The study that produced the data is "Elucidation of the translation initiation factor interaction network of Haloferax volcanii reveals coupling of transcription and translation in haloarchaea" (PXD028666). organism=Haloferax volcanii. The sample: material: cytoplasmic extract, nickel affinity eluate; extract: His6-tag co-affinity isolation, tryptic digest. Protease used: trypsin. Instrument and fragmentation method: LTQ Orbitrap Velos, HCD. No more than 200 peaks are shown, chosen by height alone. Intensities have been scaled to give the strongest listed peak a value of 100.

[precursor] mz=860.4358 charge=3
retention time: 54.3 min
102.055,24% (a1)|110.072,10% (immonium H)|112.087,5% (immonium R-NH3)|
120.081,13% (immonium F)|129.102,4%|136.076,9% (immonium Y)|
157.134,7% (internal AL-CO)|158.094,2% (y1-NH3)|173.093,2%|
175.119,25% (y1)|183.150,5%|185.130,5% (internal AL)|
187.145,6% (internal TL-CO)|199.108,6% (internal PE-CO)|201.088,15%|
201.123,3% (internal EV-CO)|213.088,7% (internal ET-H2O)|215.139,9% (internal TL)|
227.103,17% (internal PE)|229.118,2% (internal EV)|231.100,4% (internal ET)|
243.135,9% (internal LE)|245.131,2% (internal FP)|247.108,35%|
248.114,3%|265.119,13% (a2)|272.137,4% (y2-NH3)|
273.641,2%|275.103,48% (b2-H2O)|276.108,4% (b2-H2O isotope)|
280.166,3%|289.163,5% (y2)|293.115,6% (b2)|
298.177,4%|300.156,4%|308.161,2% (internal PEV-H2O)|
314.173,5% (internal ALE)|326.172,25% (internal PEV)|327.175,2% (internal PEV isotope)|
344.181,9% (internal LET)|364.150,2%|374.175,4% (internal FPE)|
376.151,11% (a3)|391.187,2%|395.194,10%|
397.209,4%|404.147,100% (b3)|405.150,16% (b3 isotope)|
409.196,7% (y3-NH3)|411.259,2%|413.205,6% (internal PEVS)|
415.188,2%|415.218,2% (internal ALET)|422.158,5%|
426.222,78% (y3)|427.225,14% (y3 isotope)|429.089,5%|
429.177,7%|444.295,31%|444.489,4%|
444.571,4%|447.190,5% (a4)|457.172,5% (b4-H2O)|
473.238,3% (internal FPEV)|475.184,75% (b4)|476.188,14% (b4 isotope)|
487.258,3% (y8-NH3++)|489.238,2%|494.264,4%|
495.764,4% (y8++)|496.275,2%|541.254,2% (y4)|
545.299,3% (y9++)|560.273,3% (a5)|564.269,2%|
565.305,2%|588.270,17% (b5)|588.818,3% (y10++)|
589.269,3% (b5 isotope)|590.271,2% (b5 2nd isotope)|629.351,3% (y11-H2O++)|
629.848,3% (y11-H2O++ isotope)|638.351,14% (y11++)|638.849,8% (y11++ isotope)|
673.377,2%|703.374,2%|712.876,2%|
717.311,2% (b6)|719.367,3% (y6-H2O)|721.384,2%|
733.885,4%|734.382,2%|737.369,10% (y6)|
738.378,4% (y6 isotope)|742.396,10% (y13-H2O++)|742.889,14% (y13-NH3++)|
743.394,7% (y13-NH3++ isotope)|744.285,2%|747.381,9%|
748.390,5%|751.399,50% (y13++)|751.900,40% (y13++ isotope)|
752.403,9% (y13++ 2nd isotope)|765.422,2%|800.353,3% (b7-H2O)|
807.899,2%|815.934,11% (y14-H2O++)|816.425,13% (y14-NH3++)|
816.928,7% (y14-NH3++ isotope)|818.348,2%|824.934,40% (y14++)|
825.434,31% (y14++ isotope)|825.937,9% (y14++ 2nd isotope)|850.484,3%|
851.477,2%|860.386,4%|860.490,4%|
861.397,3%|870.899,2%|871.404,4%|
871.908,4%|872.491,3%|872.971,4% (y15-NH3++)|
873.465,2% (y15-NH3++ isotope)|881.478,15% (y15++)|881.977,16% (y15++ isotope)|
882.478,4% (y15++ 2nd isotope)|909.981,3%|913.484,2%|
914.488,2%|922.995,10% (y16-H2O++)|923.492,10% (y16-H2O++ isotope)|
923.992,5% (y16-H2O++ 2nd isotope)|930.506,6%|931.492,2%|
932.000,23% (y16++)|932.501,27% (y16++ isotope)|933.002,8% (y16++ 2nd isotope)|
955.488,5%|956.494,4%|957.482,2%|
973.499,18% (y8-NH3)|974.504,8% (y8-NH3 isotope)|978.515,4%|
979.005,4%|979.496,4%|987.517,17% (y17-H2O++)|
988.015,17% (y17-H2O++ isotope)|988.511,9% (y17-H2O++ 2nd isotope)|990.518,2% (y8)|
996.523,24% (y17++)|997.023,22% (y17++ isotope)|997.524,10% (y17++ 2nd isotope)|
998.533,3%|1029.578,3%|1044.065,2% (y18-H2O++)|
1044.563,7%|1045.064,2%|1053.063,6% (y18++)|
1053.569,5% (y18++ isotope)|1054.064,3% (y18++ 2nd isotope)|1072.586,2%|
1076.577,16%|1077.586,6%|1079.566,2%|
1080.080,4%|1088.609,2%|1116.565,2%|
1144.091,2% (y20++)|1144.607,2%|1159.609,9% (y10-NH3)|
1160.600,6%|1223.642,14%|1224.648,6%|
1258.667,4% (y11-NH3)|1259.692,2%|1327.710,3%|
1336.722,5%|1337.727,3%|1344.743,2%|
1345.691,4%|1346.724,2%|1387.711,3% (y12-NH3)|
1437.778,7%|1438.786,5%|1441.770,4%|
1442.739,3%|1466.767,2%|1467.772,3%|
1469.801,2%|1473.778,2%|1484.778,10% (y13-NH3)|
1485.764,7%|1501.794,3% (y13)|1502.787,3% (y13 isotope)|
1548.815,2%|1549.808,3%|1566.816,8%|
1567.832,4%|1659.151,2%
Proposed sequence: EYE[Dehydrated]ALETLFPEVSVPRPVDHNR [55%]; EYEALE[Dehydrated]TLFPEVSVPRPVDHNR [10%]; another sequence or form [35%]
Localization is not certain.